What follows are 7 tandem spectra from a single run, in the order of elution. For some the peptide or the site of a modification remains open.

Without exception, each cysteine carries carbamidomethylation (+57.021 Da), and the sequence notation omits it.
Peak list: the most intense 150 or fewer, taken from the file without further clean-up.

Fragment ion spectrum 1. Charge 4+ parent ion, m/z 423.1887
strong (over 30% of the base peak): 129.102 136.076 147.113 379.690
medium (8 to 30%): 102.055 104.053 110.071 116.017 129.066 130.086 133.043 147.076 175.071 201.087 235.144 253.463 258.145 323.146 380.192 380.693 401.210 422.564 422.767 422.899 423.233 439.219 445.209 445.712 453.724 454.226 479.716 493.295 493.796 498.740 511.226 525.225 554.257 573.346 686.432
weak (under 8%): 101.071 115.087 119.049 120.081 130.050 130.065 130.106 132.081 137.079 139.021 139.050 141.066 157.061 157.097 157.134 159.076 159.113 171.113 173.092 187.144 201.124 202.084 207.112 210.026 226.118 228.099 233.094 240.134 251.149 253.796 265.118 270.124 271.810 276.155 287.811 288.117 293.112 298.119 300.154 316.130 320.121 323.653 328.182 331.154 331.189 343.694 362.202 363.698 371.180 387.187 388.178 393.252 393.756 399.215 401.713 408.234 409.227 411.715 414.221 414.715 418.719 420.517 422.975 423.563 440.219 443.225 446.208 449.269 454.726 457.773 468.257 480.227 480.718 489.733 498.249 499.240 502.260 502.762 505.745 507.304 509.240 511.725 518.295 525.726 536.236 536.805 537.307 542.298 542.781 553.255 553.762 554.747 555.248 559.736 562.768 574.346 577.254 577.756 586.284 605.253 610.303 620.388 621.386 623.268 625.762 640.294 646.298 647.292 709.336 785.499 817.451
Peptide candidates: {"LGRRCDMCSNYEK picked at isotope +1": 0.99}
Modified residues: only the fixed ones; Formula: C66H109N23O23S3; Theoretical neutral mass: 1687.7229 Da; Backbone bonds with an ion: 7 of 12; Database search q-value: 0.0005; From protein: Rab GTPase-binding effector protein 1 (RABEP1, Q15276); Residues whose order the peaks leave open: L1-G2, R3-D6, S9-N10
Marked peaks: b6 2+ (379.690), y1-H2O (129.102), immonium Y (136.076), y1 (147.113), b7 2+ (445.209), b6 2+ M+1 (380.192), y1-NH3 (130.086), immonium M (104.053), immonium E (102.055), y2-H2O (258.145), b6 3+ (253.463), immonium C(cam) (133.043), y3 (439.219), b8 2+ (525.225), b7 2+ M+1 (445.712), b6 2+ M+2 (380.693), y2 (276.155), y5-NH3 (623.268), y4-NH3 (536.236), b9-H2O 2+ (559.736), b10 2+ (625.762), b8 2+ M+1 (525.726), b6 3+ M+1 (253.796), y5 (640.294), b6-NH3 2+ (371.180), immonium Y M+1 (137.079), y3 M+1 (440.219), b2 (171.113)

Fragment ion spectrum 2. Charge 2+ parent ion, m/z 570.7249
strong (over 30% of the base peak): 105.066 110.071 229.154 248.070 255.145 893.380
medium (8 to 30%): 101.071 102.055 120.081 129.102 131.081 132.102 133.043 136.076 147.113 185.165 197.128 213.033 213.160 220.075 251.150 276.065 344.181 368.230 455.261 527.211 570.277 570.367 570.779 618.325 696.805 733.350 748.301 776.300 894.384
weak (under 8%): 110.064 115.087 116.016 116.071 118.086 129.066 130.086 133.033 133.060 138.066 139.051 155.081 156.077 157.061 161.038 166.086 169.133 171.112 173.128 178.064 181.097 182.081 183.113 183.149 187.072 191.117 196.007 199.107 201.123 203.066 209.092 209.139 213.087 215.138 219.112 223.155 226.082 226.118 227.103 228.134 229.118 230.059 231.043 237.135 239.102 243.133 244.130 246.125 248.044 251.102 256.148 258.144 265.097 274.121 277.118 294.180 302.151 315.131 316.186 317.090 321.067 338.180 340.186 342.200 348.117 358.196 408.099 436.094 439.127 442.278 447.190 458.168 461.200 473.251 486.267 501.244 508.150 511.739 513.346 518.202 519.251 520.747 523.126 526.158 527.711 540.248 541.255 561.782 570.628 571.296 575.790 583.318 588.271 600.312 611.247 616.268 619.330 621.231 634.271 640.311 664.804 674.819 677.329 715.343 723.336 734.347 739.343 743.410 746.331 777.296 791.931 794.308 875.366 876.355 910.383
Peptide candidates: {"SCCDYSLHV": 0.99}
Modified residues: only the fixed ones; Formula: C46H69N13O17S2; Theoretical neutral mass: 1139.4376 Da; Backbone bonds with an ion: 8 of 8; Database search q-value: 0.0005; Residues whose order the peaks leave open: none
Marked peaks: y2 (255.145), immonium H (110.071), y7 (893.380), b2 (248.070), immonium C(cam) (133.043), y6 (733.350), y5 (618.325), a2 (220.075), immonium Y (136.076), y4 (455.261), y7 M+1 (894.384), y3 (368.230), y8 2+ (527.211), y2-H2O (237.135), internal-CDYS (526.158), y5 M+1 (619.330), internal-SLH (338.180), internal-YSLH (501.244), y1 (118.086), internal-CDY (439.127), y7-H2O (875.366), y6 M+1 (734.347), y8 2+ M+1 (527.711), internal-CCD (436.094), y2 M+1 (256.148), y8-H2O 2+ (518.202), b3 (408.099), b4 (523.126), y5-H2O (600.312), y7 2+ (447.190), y4 2+ (228.134), y6-H2O (715.343), b2-H2O (230.059)

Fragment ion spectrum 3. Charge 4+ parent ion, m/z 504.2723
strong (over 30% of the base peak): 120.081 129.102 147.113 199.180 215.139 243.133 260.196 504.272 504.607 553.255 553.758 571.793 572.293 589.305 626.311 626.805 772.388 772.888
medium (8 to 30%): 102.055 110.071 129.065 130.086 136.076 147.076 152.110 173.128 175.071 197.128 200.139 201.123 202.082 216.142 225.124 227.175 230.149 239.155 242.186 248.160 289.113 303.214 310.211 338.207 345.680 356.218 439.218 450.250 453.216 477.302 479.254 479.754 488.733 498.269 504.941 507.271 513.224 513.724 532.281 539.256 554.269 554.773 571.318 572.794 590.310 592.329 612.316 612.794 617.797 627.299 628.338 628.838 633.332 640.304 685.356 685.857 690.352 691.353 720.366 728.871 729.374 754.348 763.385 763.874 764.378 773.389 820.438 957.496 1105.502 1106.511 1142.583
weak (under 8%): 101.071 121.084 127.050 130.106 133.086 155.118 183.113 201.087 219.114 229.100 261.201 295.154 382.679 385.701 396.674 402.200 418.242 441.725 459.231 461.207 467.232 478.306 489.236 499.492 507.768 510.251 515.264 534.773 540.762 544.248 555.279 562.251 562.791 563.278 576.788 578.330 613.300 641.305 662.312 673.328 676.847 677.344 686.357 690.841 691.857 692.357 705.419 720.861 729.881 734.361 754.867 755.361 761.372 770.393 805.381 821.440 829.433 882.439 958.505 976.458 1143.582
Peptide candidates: {"ELILSSNIGQHDLDTKTK picked at isotope +2": 0.99}
Modified residues: none; Formula: C86H146N24O31; Theoretical neutral mass: 2011.0586 Da; Backbone bonds with an ion: 14 of 17; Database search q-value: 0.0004; From protein: Translation initiation factor IF-3, mitochondrial (MTIF3, Q9H2K0); Residues whose order the peaks leave open: E1-L2, G9-Q10, T15-K16
Marked peaks: y1-H2O (129.102), a2 (215.139), y10 2+ (571.793), y10 2+ M+1 (572.293), y1 (147.113), y14 2+ (772.388), y14 2+ M+1 (772.888), b2 (243.133), y2 (248.160), y13 2+ (728.871), y1-NH3 (130.086), y8 2+ (479.254), y4 (477.302), immonium H (110.071), y11 2+ (628.338), b3-H2O (338.207), y12 2+ (685.356), y11 2+ M+1 (628.838), y13 2+ M+1 (729.374), y8 (957.496), y14 2+ M+2 (773.389), y12 2+ M+1 (685.857), y7 (820.438), a1 (102.055), y10 2+ M+2 (572.794), y14-NH3 2+ (763.874), y4 2+ (239.155), b2-H2O (225.124), y2-H2O (230.149), y10 (1142.583), b3 (356.218), y13-NH3 2+ (720.366), y14-NH3 2+ M+1 (764.378), y5 (592.329), y8 2+ M+1 (479.754), y14-H2O 2+ (763.385), internal-SSN (289.113), a2 M+1 (216.142), y8 M+1 (958.505), y12-NH3 2+ M+1 (677.344), y6 (705.419), y10-H2O 2+ (562.791), y13 2+ M+2 (729.881), y10 M+1 (1143.582), y12-NH3 2+ (676.847), y10-NH3 2+ (563.278), y7 M+1 (821.440), y1-H2O M+1 (130.106), y14 3+ (515.264), y12 2+ M+2 (686.357), internal-LSSN (402.200), y9-NH3 2+ (534.773), immonium Q (101.071), y13-NH3 2+ M+1 (720.861), y4 M+1 (478.306)

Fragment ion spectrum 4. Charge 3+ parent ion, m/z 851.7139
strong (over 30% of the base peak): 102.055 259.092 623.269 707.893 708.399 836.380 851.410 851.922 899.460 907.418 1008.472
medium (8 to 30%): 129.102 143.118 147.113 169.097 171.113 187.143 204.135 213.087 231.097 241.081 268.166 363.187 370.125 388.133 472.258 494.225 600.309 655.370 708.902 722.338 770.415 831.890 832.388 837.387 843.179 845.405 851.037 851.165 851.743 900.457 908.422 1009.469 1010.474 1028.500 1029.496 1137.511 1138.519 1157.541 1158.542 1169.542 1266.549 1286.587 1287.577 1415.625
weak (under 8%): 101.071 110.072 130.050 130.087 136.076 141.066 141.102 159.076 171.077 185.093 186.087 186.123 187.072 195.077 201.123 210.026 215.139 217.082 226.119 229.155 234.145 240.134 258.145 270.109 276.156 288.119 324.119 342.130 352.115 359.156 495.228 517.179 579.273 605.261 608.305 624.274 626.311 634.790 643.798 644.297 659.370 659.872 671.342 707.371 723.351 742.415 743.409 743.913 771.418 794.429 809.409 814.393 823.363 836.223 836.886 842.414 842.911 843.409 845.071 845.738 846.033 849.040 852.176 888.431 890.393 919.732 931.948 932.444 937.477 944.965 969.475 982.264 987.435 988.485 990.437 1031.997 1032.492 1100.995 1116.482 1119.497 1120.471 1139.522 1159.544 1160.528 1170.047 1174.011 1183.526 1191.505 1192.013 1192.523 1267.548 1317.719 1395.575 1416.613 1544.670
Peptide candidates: {"GLSGERAVEEEEEETANVEMSEK picked at isotope +1": 0.99}
Modified residues: none; Formula: C102H166N28O46S; Theoretical neutral mass: 2551.1232 Da; Backbone bonds with an ion: 20 of 22; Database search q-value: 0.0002; From protein: Microtubule-associated protein 1A (MAP1A, P78559); Residues whose order the peaks leave open: G1-L2, E5-R6
Marked peaks: y8 (907.418), y7 (836.380), y9 (1008.472), internal-EE (259.092), immonium E (102.055), b9 (899.460), y5 (623.269), a2 (143.118), b11 (1157.541), y3 (363.187), y4 (494.225), internal-EE-H2O (241.081), b8 (770.415), b10 (1028.500), y10 (1137.511), b12 (1286.587), y9 M+1 (1009.469), y1-H2O (129.102), y1 (147.113), internal-ET (231.097), y7 M+1 (837.387), b2 (171.113), y8 M+1 (908.422), b11 M+1 (1158.542), b10 M+1 (1029.496), y6 (722.338), internal-EEE-H2O (370.125), y10 M+1 (1138.519), internal-EEE (388.133), b9 M+1 (900.457), y11 (1266.549), internal-ET-H2O (213.087), b13 (1415.625), y9 M+2 (1010.474), b6 (600.309), y5 M+1 (624.274), b12 2+ (643.798), y5-H2O (605.261), b7 (671.342), y10 M+2 (1139.522), y19 2+ (1119.497), y11 M+1 (1267.548), internal-EEEE (517.179), b12 2+ M+1 (644.297), b11 2+ (579.273), b3 (258.145), y21 2+ (1191.505), y2 (276.156), a8 (742.415), y21 2+ M+2 (1192.523), internal-GE-CO (159.076), internal-LS (201.123), b12-H2O 2+ (634.790), b15 2+ (823.363), y21 2+ M+1 (1192.013), b11 M+2 (1159.544), y4 M+1 (495.228), internal-SE (217.082), b8 M+1 (771.418), b3-H2O (240.134), internal-GE (187.072), b14 (1544.670), y8-NH3 (890.393), y1-NH3 (130.087), internal-AN (186.087)

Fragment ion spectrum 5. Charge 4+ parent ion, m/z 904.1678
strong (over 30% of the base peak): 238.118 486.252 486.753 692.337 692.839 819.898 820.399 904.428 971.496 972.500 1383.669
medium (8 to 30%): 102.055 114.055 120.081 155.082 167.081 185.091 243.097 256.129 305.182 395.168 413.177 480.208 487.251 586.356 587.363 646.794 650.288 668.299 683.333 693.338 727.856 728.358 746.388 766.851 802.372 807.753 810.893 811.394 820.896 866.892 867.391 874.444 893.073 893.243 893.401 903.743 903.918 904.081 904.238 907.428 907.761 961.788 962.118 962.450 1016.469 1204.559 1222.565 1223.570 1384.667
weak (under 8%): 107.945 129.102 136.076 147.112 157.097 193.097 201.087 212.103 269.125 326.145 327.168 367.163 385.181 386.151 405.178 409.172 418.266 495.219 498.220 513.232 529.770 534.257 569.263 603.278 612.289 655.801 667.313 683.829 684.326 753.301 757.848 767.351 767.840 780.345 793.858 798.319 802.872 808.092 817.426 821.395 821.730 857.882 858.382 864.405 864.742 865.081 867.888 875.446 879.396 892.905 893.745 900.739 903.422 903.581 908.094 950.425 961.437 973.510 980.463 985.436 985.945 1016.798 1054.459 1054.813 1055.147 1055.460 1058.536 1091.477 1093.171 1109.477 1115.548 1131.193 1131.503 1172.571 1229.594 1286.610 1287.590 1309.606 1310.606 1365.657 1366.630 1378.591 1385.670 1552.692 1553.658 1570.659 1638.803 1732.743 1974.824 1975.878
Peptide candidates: none found

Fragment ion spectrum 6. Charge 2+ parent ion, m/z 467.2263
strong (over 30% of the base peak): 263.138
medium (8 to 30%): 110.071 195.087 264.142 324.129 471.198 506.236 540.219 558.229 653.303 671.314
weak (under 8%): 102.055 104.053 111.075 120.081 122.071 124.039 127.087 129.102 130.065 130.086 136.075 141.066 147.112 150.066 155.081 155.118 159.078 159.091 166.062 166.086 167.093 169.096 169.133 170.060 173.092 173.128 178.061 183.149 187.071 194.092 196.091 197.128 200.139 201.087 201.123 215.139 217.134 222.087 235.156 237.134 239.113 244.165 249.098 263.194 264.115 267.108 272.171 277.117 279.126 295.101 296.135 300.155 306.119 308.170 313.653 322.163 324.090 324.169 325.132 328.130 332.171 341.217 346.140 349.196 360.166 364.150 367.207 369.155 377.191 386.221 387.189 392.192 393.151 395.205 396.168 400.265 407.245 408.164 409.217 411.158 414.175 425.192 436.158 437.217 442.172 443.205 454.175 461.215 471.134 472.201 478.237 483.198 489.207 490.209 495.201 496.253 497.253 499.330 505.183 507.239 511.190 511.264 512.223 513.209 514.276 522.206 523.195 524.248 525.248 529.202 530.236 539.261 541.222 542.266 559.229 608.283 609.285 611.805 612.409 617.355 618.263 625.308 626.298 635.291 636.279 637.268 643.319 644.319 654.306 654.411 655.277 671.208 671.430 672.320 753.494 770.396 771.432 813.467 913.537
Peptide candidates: {"GHEFSIPF": 0.99}
Modified residues: none; Formula: C45H60N10O12; Theoretical neutral mass: 932.4392 Da; Backbone bonds with an ion: 6 of 7; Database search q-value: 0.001; From protein: Tenascin-R (TNR, Q92752); Residues whose order the peaks leave open: G1-H2
Marked peaks: y2 (263.138), b3 (324.129), b2 (195.087), b5-H2O (540.219), b6-H2O (653.303), b5 (558.229), b6 (671.314), immonium H (110.071), y2 M+1 (264.142), b4 (471.198), a6 (643.319), immonium F (120.081), a2 (167.093), b5-H2O M+1 (541.222), b6-H2O M+1 (654.306), internal-SI-CO (173.128), a4 (443.205), b3-H2O (306.119), b6 M+1 (672.320), internal-HE (267.108), b5 M+1 (559.229), b3 M+1 (325.132), a5 (530.236), y1 (166.086), internal-HEF-H2O (396.168), internal-EFS-H2O (346.140), a6 M+1 (644.319), internal-SI (201.123), immonium E (102.055), b4 M+1 (472.201), internal-HEF (414.175), a3 (296.135), b2 M+1 (196.091), internal-HE-H2O (249.098), internal-EFS (364.150), internal-HE-CO (239.113), internal-EF (277.117), immonium H M+1 (111.075)

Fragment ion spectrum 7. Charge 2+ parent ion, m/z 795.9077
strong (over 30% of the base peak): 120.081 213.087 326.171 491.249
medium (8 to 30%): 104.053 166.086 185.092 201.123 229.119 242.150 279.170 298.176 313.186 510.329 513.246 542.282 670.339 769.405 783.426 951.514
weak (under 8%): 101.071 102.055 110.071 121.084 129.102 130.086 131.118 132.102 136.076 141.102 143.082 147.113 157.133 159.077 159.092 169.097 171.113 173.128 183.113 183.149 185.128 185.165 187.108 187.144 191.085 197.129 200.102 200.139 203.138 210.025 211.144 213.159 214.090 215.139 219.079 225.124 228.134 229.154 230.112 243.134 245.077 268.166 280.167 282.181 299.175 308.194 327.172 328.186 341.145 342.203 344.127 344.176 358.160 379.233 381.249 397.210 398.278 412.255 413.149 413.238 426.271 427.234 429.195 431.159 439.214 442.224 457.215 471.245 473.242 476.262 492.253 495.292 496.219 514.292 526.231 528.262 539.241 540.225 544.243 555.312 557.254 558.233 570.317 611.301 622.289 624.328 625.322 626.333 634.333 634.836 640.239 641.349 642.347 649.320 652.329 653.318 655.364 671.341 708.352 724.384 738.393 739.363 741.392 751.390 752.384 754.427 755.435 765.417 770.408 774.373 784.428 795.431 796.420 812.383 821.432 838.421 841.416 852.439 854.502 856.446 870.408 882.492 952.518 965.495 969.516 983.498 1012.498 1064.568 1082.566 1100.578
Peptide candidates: {"LQAIEDLVSMPDIF": 0.99}
Modified residues: none; Formula: C72H115N15O23S; Theoretical neutral mass: 1589.8011 Da; Backbone bonds with an ion: 11 of 13; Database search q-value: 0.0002; From protein: Carnitine O-acetyltransferase (CRAT, P43155); Residues whose order the peaks leave open: L1-Q2, P11-D12
Marked peaks: y4 (491.249), internal-PDI (326.171), immonium F (120.081), b3 (313.186), y2 (279.170), b2 (242.150), y1 (166.086), b6 (670.339), b7 (783.426), immonium M (104.053), b9-H2O (951.514), internal-MPD (344.127), y4 M+1 (492.253), internal-AIED (429.195), internal-IED (358.160), b8 (882.492), b9 (969.516), y4-H2O (473.242), b4 (426.271), y5 (622.289), b6-H2O (652.329), b2-NH3 (225.124), b6-NH3 (653.318), b7-H2O (765.417), a4 (398.278), internal-DLV (328.186), immonium Q (101.071), b5 (555.312), internal-PDI M+1 (327.172), a6 (642.347), immonium E (102.055), b9-H2O M+1 (952.518), internal-SMPD (431.159), b7 M+1 (784.428), a8 (854.502), b6 M+1 (671.341), internal-IEDL (471.245), immonium F M+1 (121.084)

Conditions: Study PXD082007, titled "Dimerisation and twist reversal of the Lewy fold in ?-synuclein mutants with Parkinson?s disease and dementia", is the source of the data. The sample originates from Homo sapiens. Recorded for this sample: material: brain; extract: sarkosyl-insoluble fraction; method: label-free LC-MS/MS, Q Exactive Plus. For digestion, trypsin was used. Peptide fragmentation: HCD.